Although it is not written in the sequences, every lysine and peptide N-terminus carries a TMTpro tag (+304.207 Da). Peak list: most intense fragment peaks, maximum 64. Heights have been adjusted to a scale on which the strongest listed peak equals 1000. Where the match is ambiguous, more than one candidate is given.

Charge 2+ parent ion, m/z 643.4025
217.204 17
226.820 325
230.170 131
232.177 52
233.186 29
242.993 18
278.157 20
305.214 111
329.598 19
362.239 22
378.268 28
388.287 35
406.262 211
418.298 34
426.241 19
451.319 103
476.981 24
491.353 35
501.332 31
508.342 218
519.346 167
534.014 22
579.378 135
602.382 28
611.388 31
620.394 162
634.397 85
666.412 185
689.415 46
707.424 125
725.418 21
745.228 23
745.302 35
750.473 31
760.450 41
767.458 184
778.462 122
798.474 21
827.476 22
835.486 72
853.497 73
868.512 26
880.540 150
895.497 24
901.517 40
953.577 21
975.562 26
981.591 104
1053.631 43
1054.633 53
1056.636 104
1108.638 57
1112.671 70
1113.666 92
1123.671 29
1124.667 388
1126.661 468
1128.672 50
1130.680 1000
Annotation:
  508.34 y2
  406.26 b1
  666.41 y4
  767.46 y5
  519.35 b2
  620.39 b3
  880.54 y6
  579.38 y3
  707.42 b4
  778.46 b5
  305.21 cleaved tag
  451.32 y1
  634.40 precursor-H2O++
  835.49 b6
  689.42 b4-H2O
  760.45 b5-H2O
  491.35 a2
  750.47 a5
  501.33 b2-H2O
  378.27 a1
  602.38 b3-H2O
Putative IDs:
- TLTSAGK (99%)
Modifications: only the fixed ones
Formula: C44[13C]14H102N10[15N]4O17
Monoisotopic mass: 1284.7898 Da
Share of listed intensity explained: 39%
Bond coverage: 6 of 6
Measured neutral mass: 1284.790 Da

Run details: Protein digestion was performed with trypsin. Data were collected on Orbitrap Fusion Lumos.